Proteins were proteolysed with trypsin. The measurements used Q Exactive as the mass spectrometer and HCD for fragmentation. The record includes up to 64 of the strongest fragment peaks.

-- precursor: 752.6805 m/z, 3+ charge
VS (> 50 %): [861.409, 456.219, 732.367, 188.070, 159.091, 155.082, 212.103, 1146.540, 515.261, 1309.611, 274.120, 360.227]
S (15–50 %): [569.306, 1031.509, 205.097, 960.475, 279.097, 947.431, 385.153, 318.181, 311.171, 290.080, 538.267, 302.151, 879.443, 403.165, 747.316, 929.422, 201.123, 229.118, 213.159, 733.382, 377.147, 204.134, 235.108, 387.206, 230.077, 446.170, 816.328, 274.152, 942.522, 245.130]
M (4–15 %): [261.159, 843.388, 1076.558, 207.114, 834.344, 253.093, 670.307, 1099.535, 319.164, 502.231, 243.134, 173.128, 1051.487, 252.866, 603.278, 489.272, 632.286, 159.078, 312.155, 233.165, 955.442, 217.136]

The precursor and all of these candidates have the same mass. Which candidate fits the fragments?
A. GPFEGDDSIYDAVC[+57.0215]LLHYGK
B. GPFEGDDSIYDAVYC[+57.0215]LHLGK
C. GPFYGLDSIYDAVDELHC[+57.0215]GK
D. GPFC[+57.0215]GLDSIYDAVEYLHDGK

D
Matched b and y ions stand at 4 for A, 4 for B, 4 for C and 17 for D.

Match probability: 98%
Labelled peaks: 155.082 is b2; 173.128 is internal SI-CO; 201.123 is internal SI; 204.134 is y2; 217.136 is internal PF-CO; 229.118 is internal LD; 245.130 is internal PF; 253.093 is internal HD; 274.152 is a3; 279.097 is internal YD; 302.151 is b3; 319.164 is y3; 446.170 is internal C[+57.0215]GLD; 456.219 is y4; 569.306 is y5; 632.286 is b6; 732.367 is y6; 747.316 is b7; 816.328 is b8-H2O; 834.344 is b8; 843.388 is y7-H2O; 861.409 is y7; 929.422 is b9-H2O; 947.431 is b9; 960.475 is y8; 1031.509 is y9; 1051.487 is y18 2+; 1146.540 is y10; 1309.611 is y11